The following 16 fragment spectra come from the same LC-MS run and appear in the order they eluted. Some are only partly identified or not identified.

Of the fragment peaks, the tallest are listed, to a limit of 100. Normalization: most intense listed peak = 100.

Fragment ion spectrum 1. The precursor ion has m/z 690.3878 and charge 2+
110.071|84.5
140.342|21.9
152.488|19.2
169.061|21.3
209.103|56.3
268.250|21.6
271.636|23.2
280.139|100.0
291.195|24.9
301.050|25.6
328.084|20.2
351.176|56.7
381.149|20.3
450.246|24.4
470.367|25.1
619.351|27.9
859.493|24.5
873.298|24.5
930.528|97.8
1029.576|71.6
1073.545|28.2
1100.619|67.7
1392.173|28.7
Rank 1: AAHAVAAQTTVLAR
Certainty: strong
Could also be: none close
Peak labels: 859.49 (y8) | 930.53 (y9) | 619.35 (y12(2+)) | 280.14 (b3) | 351.18 (b4) | 450.25 (b5) | 209.10 (int(AH)) | 110.07 (imm. H)

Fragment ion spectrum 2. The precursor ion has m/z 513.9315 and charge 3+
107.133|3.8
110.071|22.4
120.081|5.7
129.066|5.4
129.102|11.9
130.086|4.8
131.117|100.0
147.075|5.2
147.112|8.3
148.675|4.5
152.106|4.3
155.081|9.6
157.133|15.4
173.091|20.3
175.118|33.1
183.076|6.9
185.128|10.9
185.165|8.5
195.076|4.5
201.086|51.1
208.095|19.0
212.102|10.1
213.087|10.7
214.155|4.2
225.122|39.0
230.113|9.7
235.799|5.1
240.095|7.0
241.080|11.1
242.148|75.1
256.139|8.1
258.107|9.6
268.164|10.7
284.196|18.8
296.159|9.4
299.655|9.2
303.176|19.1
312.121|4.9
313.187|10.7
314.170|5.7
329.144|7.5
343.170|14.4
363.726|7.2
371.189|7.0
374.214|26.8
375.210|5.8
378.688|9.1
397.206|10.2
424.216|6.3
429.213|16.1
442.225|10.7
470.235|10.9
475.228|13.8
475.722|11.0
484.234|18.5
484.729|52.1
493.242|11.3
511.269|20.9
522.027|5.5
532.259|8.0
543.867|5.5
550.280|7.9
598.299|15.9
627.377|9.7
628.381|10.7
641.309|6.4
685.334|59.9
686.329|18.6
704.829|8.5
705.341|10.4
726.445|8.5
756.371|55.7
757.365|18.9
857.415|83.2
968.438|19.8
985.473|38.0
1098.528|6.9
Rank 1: LQEALQTASSHAQR
Certainty: very strong
Could also be: none close
Peak labels: 175.12 (y1) | 303.18 (y2) | 374.21 (y3) | 511.27 (y4) | 256.14 (y4(2+)) | 598.30 (y5) | 299.66 (y5(2+)) | 685.33 (y6) | 343.17 (y6(2+)) | 756.37 (y7) | 378.69 (y7(2+)) | 857.42 (y8) | 429.21 (y8(2+)) | 985.47 (y9) | 493.24 (y9(2+)) | 242.15 (b2) | 371.19 (b3) | 442.23 (b4) | 968.44 (y9-NH3) | 484.23 (y9-H2O(2+)) | 484.73 (y9-NH3(2+)) | 641.31 (y12-NH3(2+)) | 705.34 (y13-NH3(2+)) | 225.12 (b2-NH3) | 424.22 (b4-H2O) | 214.16 (a2) | 155.08 (int(TA-H2O)) | 157.13 (int(AL-CO)) | 173.09 (int(TA)) | 183.08 (int(EA-H2O)) | 185.13 (int(AL)) | 201.09 (int(EA)) | 212.10 (int(QT-H2O)) | 230.11 (int(QT)) | 240.10 (int(QE-H2O)) | 258.11 (int(QE)) | 296.16 (int(EAL-H2O)) | 313.19 (int(ALQ)) | 314.17 (int(EAL)) | 329.14 (int(QEA)) | 110.07 (imm. H)

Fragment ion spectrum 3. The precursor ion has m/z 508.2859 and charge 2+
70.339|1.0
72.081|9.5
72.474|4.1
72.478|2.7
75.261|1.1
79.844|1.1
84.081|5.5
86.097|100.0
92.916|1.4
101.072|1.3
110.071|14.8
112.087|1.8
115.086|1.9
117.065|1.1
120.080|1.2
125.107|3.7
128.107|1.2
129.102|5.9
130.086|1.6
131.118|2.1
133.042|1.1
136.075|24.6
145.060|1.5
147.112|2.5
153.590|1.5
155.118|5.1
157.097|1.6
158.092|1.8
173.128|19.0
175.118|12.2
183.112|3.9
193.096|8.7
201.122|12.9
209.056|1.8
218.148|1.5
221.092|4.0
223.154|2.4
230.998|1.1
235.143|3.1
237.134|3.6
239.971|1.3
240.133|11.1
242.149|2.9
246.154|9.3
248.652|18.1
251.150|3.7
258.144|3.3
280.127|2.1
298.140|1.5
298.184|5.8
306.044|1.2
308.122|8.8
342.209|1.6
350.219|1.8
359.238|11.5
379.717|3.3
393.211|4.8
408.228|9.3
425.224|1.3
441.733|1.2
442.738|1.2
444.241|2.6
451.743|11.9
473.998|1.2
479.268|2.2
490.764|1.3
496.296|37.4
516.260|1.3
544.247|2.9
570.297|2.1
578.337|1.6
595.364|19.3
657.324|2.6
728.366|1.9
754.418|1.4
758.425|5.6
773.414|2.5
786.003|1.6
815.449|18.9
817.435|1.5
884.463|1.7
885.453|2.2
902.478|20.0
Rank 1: LSGYVHLAR
Certainty: very strong
Could also be: none close
Peak labels: 175.12 (y1) | 246.15 (y2) | 359.24 (y3) | 496.30 (y4) | 248.65 (y4(2+)) | 595.36 (y5) | 298.18 (y5(2+)) | 758.43 (y6) | 379.72 (y6(2+)) | 815.45 (y7) | 408.23 (y7(2+)) | 902.48 (y8) | 451.74 (y8(2+)) | 201.12 (b2) | 258.14 (b3) | 657.32 (b6) | 158.09 (y1-NH3) | 342.21 (y3-NH3) | 479.27 (y4-NH3) | 578.34 (y5-NH3) | 884.46 (y8-H2O) | 885.45 (y8-NH3) | 442.74 (y8-H2O(2+)) | 183.11 (b2-H2O) | 240.13 (b3-H2O) | 173.13 (a2) | 117.07 (int(SG-CO)) | 145.06 (int(SG)) | 193.10 (int(GY-CO)) | 221.09 (int(GY)) | 223.15 (int(HL-CO)) | 237.13 (int(VH)) | 251.15 (int(HL)) | 308.12 (int(SGY)) | 350.22 (int(VHL)) | 72.08 (imm. V) | 86.10 (imm. L/I) | 110.07 (imm. H) | 112.09 (imm. R-NH3) | 136.08 (imm. Y)

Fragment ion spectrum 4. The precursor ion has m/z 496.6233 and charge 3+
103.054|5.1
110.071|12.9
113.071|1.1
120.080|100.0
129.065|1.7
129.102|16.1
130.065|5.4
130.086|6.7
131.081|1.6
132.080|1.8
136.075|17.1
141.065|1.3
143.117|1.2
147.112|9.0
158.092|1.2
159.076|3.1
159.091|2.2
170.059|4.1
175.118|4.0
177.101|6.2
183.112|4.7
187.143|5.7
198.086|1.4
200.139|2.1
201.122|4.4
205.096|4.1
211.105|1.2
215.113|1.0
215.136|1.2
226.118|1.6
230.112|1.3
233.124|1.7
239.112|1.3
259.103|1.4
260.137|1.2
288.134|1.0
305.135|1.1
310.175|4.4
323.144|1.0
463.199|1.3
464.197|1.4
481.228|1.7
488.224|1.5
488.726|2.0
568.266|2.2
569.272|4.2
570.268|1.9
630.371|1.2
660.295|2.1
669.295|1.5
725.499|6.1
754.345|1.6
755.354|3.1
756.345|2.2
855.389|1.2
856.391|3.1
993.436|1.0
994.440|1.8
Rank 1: EVGAYDKPVLLKR
Certainty: weak
Could also be: none close
Peak labels: 175.12 (y1) | 725.50 (y6) | 630.37 (y11(2+)) | 158.09 (y1-NH3) | 200.14 (y3-NH3(2+)) | 211.11 (b2-H2O) | 201.12 (a2) | 136.08 (imm. Y)

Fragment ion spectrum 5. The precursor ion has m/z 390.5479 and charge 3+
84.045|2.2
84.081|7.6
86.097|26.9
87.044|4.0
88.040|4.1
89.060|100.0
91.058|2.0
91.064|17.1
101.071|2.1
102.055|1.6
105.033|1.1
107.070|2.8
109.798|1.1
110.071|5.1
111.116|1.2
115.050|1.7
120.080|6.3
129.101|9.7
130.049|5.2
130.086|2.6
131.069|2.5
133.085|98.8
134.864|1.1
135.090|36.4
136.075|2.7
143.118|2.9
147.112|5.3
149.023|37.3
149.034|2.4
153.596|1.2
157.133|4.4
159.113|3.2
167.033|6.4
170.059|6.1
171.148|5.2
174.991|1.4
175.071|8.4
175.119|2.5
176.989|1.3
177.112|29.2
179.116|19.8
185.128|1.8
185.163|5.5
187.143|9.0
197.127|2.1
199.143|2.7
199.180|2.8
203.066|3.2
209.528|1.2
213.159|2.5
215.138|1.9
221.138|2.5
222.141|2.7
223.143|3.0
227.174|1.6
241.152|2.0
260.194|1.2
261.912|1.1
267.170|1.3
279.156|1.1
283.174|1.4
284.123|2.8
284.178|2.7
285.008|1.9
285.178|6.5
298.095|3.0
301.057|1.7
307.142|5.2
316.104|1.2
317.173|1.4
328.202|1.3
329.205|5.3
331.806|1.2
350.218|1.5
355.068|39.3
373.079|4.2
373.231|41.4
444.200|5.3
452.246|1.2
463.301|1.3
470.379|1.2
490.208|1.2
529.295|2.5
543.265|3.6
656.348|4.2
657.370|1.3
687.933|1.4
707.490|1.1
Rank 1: DSVVLLVHC(cam)K
Certainty: strong
Could also be: none close
Peak labels: 147.11 (y1) | 307.14 (y2) | 444.20 (y3) | 543.27 (y4) | 656.35 (y5) | 203.07 (b2) | 129.10 (y1-H2O) | 130.09 (y1-NH3) | 284.12 (b3-H2O) | 88.04 (a1) | 175.07 (a2) | 84.08 (imm. K-NH3) | 86.10 (imm. L/I) | 110.07 (imm. H)

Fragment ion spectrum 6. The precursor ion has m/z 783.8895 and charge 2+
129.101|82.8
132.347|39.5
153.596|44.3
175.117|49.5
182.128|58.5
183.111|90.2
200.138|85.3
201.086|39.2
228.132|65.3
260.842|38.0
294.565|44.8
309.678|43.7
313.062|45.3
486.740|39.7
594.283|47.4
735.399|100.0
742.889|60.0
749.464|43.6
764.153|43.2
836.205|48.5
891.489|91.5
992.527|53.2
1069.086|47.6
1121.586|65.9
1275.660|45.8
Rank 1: QVAM(ox)ETGVSASTLTR
Certainty: strong
Could also be: none close
Peak labels: 175.12 (y1) | 735.40 (y7) | 891.49 (y9) | 992.53 (y10) | 1121.59 (y11) | 228.13 (b2) | 200.14 (a2)

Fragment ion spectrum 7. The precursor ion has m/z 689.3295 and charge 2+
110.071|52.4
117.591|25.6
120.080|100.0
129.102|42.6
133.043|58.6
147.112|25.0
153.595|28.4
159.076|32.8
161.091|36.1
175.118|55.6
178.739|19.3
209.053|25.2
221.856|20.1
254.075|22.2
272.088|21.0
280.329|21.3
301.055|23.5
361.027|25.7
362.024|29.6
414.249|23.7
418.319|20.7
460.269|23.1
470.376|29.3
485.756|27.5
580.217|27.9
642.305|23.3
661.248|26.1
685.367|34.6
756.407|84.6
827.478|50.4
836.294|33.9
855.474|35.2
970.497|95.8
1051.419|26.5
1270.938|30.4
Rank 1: FGVRPGAAVDC(cam)SAA
Certainty: strong
Could also be: none close
Peak labels: 161.09 (y2) | 460.27 (b4) | 685.37 (b7) | 756.41 (b8) | 855.47 (b9) | 970.50 (b10) | 485.76 (b10(2+)) | 827.48 (a9) | 120.08 (imm. F) | 133.04 (imm. C(cam))

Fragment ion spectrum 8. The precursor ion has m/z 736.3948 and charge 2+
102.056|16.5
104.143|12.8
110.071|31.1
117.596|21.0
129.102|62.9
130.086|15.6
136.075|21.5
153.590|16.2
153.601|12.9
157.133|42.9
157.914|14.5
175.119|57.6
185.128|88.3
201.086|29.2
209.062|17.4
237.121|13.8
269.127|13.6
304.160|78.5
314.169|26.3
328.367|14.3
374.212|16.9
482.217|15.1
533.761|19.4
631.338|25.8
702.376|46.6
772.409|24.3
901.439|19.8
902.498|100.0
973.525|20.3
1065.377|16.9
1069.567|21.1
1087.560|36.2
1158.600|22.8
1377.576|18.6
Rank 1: IAEANASLAQQSLR
Certainty: strong
Could also be: none close
Peak labels: 175.12 (y1) | 631.34 (y5) | 702.38 (y6) | 902.50 (y8) | 973.53 (y9) | 1087.56 (y10) | 1158.60 (y11) | 185.13 (b2) | 314.17 (b3) | 1069.57 (y10-H2O) | 482.22 (b5-NH3) | 157.13 (a2) | 201.09 (int(AE))

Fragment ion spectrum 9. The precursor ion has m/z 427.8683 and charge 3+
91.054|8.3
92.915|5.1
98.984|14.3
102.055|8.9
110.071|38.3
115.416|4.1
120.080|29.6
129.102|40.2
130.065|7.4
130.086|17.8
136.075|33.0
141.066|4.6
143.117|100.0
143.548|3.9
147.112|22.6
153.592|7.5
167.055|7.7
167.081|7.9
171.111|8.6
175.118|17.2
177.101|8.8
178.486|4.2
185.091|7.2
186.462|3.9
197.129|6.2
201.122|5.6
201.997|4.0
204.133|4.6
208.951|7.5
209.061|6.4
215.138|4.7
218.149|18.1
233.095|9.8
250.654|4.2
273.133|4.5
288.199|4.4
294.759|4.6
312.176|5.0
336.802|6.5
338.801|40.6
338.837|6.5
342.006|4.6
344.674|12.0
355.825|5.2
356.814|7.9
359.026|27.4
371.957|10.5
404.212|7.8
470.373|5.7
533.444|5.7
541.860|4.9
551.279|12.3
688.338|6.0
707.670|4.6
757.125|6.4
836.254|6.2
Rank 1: GIEMYHFGEAK
Certainty: very strong
Could also be: none close
Peak labels: 147.11 (y1) | 218.15 (y2) | 404.21 (y4) | 551.28 (y5) | 688.34 (y6) | 344.67 (y6(2+)) | 171.11 (b2) | 129.10 (y1-H2O) | 130.09 (y1-NH3) | 201.12 (y2-NH3) | 143.12 (a2) | 102.06 (imm. E) | 110.07 (imm. H) | 120.08 (imm. F) | 136.08 (imm. Y)

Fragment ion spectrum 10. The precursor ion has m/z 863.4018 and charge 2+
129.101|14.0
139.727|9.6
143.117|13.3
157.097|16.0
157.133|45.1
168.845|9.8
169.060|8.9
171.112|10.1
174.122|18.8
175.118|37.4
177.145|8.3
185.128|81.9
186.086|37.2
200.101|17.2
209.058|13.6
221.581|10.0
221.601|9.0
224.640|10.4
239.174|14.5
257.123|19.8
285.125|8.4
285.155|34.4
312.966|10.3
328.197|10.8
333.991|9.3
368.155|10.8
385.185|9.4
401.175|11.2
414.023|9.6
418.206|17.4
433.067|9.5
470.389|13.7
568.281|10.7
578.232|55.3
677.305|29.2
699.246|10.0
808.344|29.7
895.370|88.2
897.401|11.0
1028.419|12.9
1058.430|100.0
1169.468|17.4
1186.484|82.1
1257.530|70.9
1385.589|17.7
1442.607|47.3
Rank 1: LAVGQAQYSMVC(cam)NER
Certainty: very strong
Could also be: none close
Peak labels: 175.12 (y1) | 418.21 (y3) | 578.23 (y4) | 677.31 (y5) | 808.34 (y6) | 895.37 (y7) | 1058.43 (y8) | 1186.48 (y9) | 1257.53 (y10) | 1385.59 (y11) | 1442.61 (y12) | 185.13 (b2) | 401.18 (y3-NH3) | 1169.47 (y9-NH3) | 157.13 (a2) | 129.10 (int(VG-CO)) | 143.12 (int(AV-CO)) | 157.10 (int(VG)) | 171.11 (int(AV)) | 186.09 (int(GQ)) | 200.10 (int(QA)) | 257.12 (int(GQA)) | 285.16 (int(VGQ))

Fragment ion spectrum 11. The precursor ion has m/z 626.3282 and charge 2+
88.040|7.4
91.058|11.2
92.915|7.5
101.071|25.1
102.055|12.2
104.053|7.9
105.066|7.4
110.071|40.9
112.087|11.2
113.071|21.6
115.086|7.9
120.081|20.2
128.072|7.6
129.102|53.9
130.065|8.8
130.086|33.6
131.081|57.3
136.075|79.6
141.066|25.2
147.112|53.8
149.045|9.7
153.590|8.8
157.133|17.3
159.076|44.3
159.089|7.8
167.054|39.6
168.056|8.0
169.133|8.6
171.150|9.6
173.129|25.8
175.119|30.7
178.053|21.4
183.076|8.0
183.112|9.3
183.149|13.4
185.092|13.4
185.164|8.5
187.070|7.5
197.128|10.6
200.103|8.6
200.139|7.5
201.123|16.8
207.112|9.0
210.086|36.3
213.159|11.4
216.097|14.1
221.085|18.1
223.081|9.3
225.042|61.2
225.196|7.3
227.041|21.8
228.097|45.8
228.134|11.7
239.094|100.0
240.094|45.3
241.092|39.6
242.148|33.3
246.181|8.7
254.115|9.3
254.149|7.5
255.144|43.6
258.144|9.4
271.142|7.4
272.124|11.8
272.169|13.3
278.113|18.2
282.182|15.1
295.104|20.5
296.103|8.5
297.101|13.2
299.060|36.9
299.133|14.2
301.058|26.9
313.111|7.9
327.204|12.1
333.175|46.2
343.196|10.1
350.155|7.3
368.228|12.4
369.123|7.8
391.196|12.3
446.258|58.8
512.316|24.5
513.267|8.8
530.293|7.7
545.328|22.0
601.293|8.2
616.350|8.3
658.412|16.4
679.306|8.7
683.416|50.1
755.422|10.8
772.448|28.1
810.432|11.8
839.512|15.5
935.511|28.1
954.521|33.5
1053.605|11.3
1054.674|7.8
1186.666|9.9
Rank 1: GTSAYNLVLGEK
Certainty: very strong
Could also be: none close
Peak labels: 147.11 (y1) | 333.18 (y3) | 446.26 (y4) | 545.33 (y5) | 658.41 (y6) | 772.45 (y7) | 935.51 (y8) | 159.08 (b2) | 129.10 (y1-H2O) | 130.09 (y1-NH3) | 258.14 (y2-H2O) | 755.42 (y7-NH3) | 141.07 (b2-H2O) | 228.10 (b3-H2O) | 299.13 (b4-H2O) | 131.08 (a2) | 327.20 (int(NLV)) | 391.20 (int(YNL)) | 102.06 (imm. E) | 136.08 (imm. Y)

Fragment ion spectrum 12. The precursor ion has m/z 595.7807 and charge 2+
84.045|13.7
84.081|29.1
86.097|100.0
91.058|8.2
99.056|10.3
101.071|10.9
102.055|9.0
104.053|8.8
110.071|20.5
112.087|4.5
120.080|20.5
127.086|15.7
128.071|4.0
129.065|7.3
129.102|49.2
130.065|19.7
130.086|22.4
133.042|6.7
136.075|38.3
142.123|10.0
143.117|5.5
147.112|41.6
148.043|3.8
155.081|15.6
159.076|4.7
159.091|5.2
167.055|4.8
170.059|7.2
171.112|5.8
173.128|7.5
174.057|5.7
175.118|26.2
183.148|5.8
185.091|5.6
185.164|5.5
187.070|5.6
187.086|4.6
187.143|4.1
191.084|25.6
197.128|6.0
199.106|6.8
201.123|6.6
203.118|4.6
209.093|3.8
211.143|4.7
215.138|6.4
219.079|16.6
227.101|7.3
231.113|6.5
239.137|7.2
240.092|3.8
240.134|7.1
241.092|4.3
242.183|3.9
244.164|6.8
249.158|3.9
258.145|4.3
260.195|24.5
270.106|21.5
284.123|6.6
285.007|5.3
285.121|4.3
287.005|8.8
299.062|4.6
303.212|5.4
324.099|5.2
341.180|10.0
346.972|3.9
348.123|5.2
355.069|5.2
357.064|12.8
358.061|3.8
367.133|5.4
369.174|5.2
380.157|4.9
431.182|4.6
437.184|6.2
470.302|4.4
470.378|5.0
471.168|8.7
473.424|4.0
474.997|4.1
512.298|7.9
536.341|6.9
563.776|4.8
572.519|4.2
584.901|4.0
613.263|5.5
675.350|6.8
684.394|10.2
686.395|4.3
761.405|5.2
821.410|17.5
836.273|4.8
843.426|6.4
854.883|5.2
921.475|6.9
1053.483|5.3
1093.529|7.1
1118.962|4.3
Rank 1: M(ox)AEFC(cam)YLIK
Certainty: very strong
Could also be: none close
Peak labels: 147.11 (y1) | 260.20 (y2) | 536.34 (y4) | 219.08 (b2) | 348.12 (b3) | 129.10 (y1-H2O) | 130.09 (y1-NH3) | 242.18 (y2-H2O) | 155.08 (b2-CH4SO) | 284.12 (b3-CH4SO) | 191.08 (a2) | 437.18 (int(C(cam)YL)) | 471.17 (int(FC(cam)Y)) | 84.05 (imm. E-H2O) | 84.08 (imm. K-NH3) | 86.10 (imm. L/I) | 102.06 (imm. E) | 104.05 (imm. M) | 120.08 (imm. F) | 133.04 (imm. C(cam)) | 136.08 (imm. Y)

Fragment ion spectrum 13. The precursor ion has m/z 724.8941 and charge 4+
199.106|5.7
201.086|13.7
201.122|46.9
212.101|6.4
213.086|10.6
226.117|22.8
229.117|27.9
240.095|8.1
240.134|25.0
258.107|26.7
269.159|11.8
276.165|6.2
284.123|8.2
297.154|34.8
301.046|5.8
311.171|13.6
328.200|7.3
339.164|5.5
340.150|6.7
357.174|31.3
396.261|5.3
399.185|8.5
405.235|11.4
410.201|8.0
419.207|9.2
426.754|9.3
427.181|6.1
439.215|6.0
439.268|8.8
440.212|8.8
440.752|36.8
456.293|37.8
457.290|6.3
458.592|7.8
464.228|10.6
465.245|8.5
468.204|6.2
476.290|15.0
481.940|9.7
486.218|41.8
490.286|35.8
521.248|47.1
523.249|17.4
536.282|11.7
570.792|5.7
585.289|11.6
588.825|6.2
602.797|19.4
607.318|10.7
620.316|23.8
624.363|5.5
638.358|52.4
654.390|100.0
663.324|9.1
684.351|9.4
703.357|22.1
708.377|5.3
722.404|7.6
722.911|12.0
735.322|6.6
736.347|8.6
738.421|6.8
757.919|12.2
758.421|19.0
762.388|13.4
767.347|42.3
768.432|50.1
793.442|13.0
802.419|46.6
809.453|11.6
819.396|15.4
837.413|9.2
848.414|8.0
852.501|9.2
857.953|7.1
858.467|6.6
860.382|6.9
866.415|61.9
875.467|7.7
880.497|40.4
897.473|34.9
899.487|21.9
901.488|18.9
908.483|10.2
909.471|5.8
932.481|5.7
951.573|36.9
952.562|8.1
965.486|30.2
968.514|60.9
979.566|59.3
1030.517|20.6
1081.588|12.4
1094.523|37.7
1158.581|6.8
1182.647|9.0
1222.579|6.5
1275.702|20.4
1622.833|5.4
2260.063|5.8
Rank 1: KADRPAVAAVPAGAPAAAETIAENPTPAIR
Certainty: very strong
Could also be: none close
Peak labels: 456.29 (y4) | 654.39 (y6) | 768.43 (y7) | 897.47 (y8) | 968.51 (y9) | 1081.59 (y10) | 1182.65 (y11) | 875.47 (y18(2+)) | 738.42 (b7) | 809.45 (b8) | 405.24 (b8(2+)) | 880.50 (b9) | 440.75 (b9(2+)) | 979.57 (b10) | 490.29 (b10(2+)) | 1275.70 (b14) | 638.36 (b14(2+)) | 722.40 (b16(2+)) | 481.94 (b16(3+)) | 757.92 (b17(2+)) | 793.44 (b18(2+)) | 857.95 (b19(2+)) | 908.48 (b20(2+)) | 439.27 (y4-NH3) | 802.42 (y16-H2O(2+)) | 297.15 (b3-H2O) | 311.17 (b6-H2O(2+)) | 899.49 (b20-H2O(2+)) | 852.50 (a9) | 951.57 (a10) | 199.11 (int(PT)) | 201.09 (int(AE)) | 212.10 (int(NP)) | 226.12 (int(PAG)) | 240.13 (int(APA)) | 410.20 (int(NPTP)) | 440.21 (int(PAAAE)) | 465.25 (int(PAGAPA)) | 722.91 (b16(2+) isotope) | 758.42 (b17(2+) isotope)
Likely also present: DIQEVVM(ox)VGGMTR, charge 2, m/z 725.85; its peaks: 229.12 (b2) | 276.17 (y2) | 357.17 (b3) | 464.23 (y4) | 486.22 (b4) | 521.25 (y5) | 585.29 (b5) | 620.32 (y6) | 684.35 (b6) | 767.35 (y7) | 866.42 (y8) | 965.49 (y9) | 1094.52 (y10) | 1222.58 (y11)

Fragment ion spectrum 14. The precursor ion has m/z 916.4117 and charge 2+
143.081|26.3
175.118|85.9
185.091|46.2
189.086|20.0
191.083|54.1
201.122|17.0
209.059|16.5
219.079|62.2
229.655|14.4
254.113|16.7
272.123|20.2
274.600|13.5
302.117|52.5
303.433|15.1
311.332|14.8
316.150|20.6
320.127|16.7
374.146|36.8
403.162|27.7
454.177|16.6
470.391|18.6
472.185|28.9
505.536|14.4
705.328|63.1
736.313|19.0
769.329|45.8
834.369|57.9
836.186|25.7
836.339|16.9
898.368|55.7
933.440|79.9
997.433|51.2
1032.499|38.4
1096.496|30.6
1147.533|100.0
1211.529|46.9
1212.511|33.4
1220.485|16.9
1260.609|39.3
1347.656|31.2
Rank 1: SMTTSLDVVEGM(ox)QFDR
Certainty: very strong
Could also be: none close
Peak labels: 175.12 (y1) | 769.33 (y6) | 898.37 (y7) | 997.43 (y8) | 1096.50 (y9) | 1211.53 (y10) | 219.08 (b2) | 320.13 (b3) | 736.31 (b7) | 705.33 (y6-CH4SO) | 834.37 (y7-CH4SO) | 933.44 (y8-CH4SO) | 1032.50 (y9-CH4SO) | 1147.53 (y10-CH4SO) | 1260.61 (y11-CH4SO) | 302.12 (b3-H2O) | 403.16 (b4-H2O) | 191.08 (a2) | 316.15 (int(SLD))

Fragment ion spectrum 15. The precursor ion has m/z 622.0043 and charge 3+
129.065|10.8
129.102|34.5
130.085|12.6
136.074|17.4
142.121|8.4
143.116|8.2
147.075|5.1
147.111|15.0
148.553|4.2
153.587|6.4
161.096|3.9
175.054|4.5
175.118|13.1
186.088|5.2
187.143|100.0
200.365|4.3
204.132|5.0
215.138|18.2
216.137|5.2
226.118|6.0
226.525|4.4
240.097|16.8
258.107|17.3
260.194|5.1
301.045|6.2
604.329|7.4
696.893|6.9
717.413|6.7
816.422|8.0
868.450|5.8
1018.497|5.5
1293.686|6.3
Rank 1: TIEQVGLDKYLSEQIK
Certainty: strong
Could also be: none close
Peak labels: 147.11 (y1) | 260.19 (y2) | 604.33 (y5) | 717.41 (y6) | 1293.69 (y11) | 696.89 (y12(2+)) | 215.14 (b2) | 129.10 (y1-H2O) | 130.09 (y1-NH3) | 816.42 (y14-H2O(2+)) | 187.14 (a2) | 240.10 (int(EQ-H2O)) | 258.11 (int(EQ)) | 136.07 (imm. Y)

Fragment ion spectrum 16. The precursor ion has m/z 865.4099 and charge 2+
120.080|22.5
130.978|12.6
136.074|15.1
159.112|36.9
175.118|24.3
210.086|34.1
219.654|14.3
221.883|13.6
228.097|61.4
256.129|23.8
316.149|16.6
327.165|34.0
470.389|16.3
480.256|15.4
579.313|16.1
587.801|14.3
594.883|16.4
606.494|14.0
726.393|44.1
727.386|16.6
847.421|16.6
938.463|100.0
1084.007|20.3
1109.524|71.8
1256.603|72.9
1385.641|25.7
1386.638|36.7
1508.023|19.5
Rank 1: ASSVEFGNPDFVAYAR
Certainty: strong
Could also be: none close
Peak labels: 175.12 (y1) | 480.26 (y4) | 579.31 (y5) | 726.39 (y6) | 938.46 (y8) | 1109.52 (y10) | 1256.60 (y11) | 1385.64 (y12) | 228.10 (b3-H2O) | 327.17 (b4-H2O) | 316.15 (int(SVE)) | 120.08 (imm. F) | 136.07 (imm. Y) | 1386.64 (y12 isotope)

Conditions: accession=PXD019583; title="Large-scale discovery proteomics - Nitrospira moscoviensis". Sample origin: Nitrospira moscoviensis. Recorded for this sample: run type: fraction series; strain: M-1; genome: NZ_CP011801.1; material: cells; medium: NOB mineral salts medium with nitrite; setting: membrane bioreactor, steady state; extract: soluble protein fraction, high pH reversed-phase fractionated; fraction: high pH fraction 4. Proteolysis was carried out with trypsin. The instrument was Q Exactive.